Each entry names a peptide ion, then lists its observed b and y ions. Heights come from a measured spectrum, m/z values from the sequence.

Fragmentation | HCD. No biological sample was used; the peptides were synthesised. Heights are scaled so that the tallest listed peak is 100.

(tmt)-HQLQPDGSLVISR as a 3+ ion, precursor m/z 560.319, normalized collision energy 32
	175.119   7 (y1)
	248.147   42 (b2^2+)
	262.151   5 (y2)
	304.690   23 (b3^2+)
	366.224   1 (y7^2+)
	367.229   25 (b1)
	368.719   32 (b4^2+)
	375.235   11 (y3)
	472.264   29 (y9^2+)
	474.303   15 (y4)
	474.759   1 (b6^2+)
	495.288   48 (b2)
	587.388   9 (y5)
	608.372   59 (b3)
	674.420   6 (y6)
	731.441   37 (y7)
	736.430   33 (b4)
	846.468   27 (y8)
	943.521   100 (y9)
	1071.579   2 (y10)

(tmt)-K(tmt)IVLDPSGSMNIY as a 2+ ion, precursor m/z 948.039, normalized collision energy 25
	295.165   3 (y2)
	409.208   2 (y3)
	540.249   1 (y4)
	562.876   1 (b6^2+)
	587.428   2 (b1)
	606.392   2 (b7^2+)
	634.903   3 (b8^2+)
	678.419   12 (b9^2+)
	700.512   2 (b2)
	743.939   20 (b10^2+)
	799.581   5 (b3)
	800.960   100 (b11^2+)
	857.502   71 (b12^2+)
	868.387   23 (y8)
	912.665   6 (b4)
	983.414   2 (y9)
	1027.692   37 (b5)
	1211.776   2 (b7)
	1355.830   2 (b9)
	1486.870   2 (b10)

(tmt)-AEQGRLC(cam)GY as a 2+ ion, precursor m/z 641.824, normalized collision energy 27
	182.081   23 (y1)
	239.103   45 (y2)
	301.207   55 (b1)
	386.219   83 (b5^2+)
	399.133   64 (y3)
	430.250   100 (b2)
	442.761   31 (b6^2+)
	512.217   17 (y4)
	522.777   58 (b7^2+)
	551.287   63 (b8^2+)
	558.308   45 (b3)
	615.330   12 (b4)
	725.340   23 (y6)
	771.431   5 (b5)
	853.398   69 (y7)
	982.441   50 (y8)

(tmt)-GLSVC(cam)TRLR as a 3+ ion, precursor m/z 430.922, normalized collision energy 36
	175.119   49 (y1)
	222.656   2 (y3^2+)
	273.180   9 (y4^2+)
	287.192   14 (b1)
	288.203   16 (y2)
	353.195   4 (y5^2+)
	400.276   42 (b2)
	402.729   4 (y6^2+)
	444.304   2 (y3)
	446.245   11 (y7^2+)
	487.308   100 (b3)
	502.281   21 (b7^2+)
	502.787   17 (y8^2+)
	586.376   23 (b4)
	705.382   6 (y5)
	746.407   5 (b5)
	804.451   3 (y6)
	847.455   3 (b6)
	891.483   4 (y7)

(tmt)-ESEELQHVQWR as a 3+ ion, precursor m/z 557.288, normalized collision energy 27
	175.119   13 (y1)
	359.213   3 (b1)
	361.198   13 (y2)
	363.196   78 (y5^2+)
	427.225   13 (y6^2+)
	446.245   3 (b2)
	483.767   24 (y7^2+)
	489.257   60 (y3)
	541.769   71 (b7^2+)
	548.288   14 (y8^2+)
	575.287   30 (b3)
	588.325   80 (y4)
	591.304   33 (b8^2+)
	655.333   27 (b9^2+)
	656.326   9 (y10^2+)
	704.330   100 (b4)
	725.384   85 (y5)
	748.373   8 (b10^2+)
	817.414   47 (b5)
	853.443   22 (y6)
	945.473   53 (b6)

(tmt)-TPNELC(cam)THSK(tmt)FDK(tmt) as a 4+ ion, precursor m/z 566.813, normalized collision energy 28
	331.218   29 (b1)
	376.276   29 (y1)
	407.245   21 (y6^3+)
	440.927   8 (y7^3+)
	491.303   9 (y2)
	494.271   10 (y8^3+)
	498.318   22 (y4^2+)
	531.966   11 (y9^3+)
	541.834   100 (y5^2+)
	542.961   6 (b10^3+)
	591.792   5 (b8^2+)
	591.983   4 (b11^3+)
	610.364   66 (y6^2+)
	612.994   1 (y11^3+)
	630.326   6 (b12^3+)
	635.308   5 (b9^2+)
	638.371   18 (y3)
	645.345   13 (y12^3+)
	660.887   63 (y7^2+)
	671.356   99 (b4)
	740.903   66 (y8^2+)
	784.440   35 (b5)
	797.445   12 (y9^2+)
	861.966   3 (y10^2+)
	918.988   2 (y11^2+)
	944.471   13 (b6)
	967.514   2 (y12^2+)
	995.629   1 (y4)
	1045.519   12 (b7)
	1082.661   2 (y5)

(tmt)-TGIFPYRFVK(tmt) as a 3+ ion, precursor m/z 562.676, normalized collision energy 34
	238.176   2 (y2^2+)
	311.710   6 (y3^2+)
	331.218   29 (b1)
	376.276   100 (y1)
	388.239   13 (b2)
	389.760   13 (y4^2+)
	471.292   4 (y5^2+)
	475.344   58 (y2)
	501.323   75 (b3)
	519.819   26 (y6^2+)
	532.808   91 (b7^2+)
	593.353   19 (y7^2+)
	606.342   10 (b8^2+)
	622.413   69 (y3)
	648.392   86 (b4)
	649.895   4 (y8^2+)
	655.877   12 (b9^2+)
	678.406   33 (y9^2+)
	908.508   6 (b6)
	1038.630   2 (y6)

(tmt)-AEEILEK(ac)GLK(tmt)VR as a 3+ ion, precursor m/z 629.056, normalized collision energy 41
	175.119   63 (y1)
	274.187   9 (y2)
	301.207   27 (b1)
	316.226   3 (y3^2+)
	372.768   3 (y4^2+)
	401.279   8 (y5^2+)
	430.250   35 (b2)
	486.332   56 (y6^2+)
	542.808   2 (b7^2+)
	550.853   7 (y7^2+)
	559.292   100 (b3)
	607.395   13 (y8^2+)
	631.445   8 (y3)
	663.937   12 (y9^2+)
	672.377   75 (b4)
	728.458   12 (y10^2+)
	744.529   3 (y4)
	785.461   36 (b5)
	792.980   17 (y11^2+)
	801.551   26 (y5)
	806.490   10 (b10^2+)
	856.024   14 (b11^2+)
	914.503   28 (b6)
	971.656   15 (y6)
	1084.609   9 (b7)
	1100.699   20 (y7)
	1141.630   8 (b8)
	1213.783   21 (y8)
	1254.714   3 (b9)
	1326.867   5 (y9)

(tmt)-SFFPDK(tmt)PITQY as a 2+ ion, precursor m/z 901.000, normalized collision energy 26
	310.140   3 (y2)
	317.202   17 (b1)
	411.187   3 (y3)
	464.271   27 (b2)
	590.842   31 (b6^2+)
	595.835   3 (y8^2+)
	611.339   61 (b3)
	621.324   15 (y5)
	639.368   6 (b7^2+)
	695.910   46 (b8^2+)
	708.392   2 (b4)
	746.434   41 (b9^2+)
	810.464   65 (b10^2+)
	823.419   100 (b5)
	978.582   92 (y6)
	1093.609   4 (y7)
	1180.677   16 (b6)
	1190.662   56 (y8)
	1337.730   16 (y9)
	1390.813   5 (b8)
	1484.799   7 (y10)

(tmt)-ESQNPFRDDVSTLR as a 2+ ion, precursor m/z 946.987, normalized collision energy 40
	175.119   100 (y1)
	288.203   13 (y2)
	359.213   34 (b1)
	389.251   8 (y3)
	446.245   18 (b2)
	476.283   10 (y4)
	544.788   3 (b7^2+)
	574.303   31 (b3)
	575.351   78 (y5)
	602.301   8 (b8^2+)
	603.317   8 (y10^2+)
	659.815   33 (b9^2+)
	660.339   23 (y11^2+)
	688.346   70 (b4)
	690.378   43 (y6)
	709.349   5 (b10^2+)
	752.865   5 (b11^2+)
	767.884   18 (y13^2+)
	785.399   6 (b5)
	803.389   7 (b12^2+)
	805.405   13 (y7)
	859.931   5 (b13^2+)
	932.468   9 (b6)
	1088.569   6 (b7)
	1203.596   17 (b8)
	1318.623   31 (b9)

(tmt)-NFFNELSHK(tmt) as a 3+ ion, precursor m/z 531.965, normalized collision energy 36
	257.171   68 (y2^2+)
	300.687   36 (y3^2+)
	344.213   19 (b1)
	357.229   7 (y4^2+)
	376.276   100 (y1)
	421.750   2 (y5^2+)
	478.772   2 (y6^2+)
	491.282   70 (b2)
	513.335   63 (y2)
	552.306   1 (y7^2+)
	600.367   95 (y3)
	609.809   1 (b8^2+)
	625.840   2 (y8^2+)
	638.350   50 (b3)
	713.451   16 (y4)
	752.393   66 (b4)
	842.493   4 (y5)
	881.435   79 (b5)
	956.536   3 (y6)
	994.520   12 (b6)
	1081.552   11 (b7)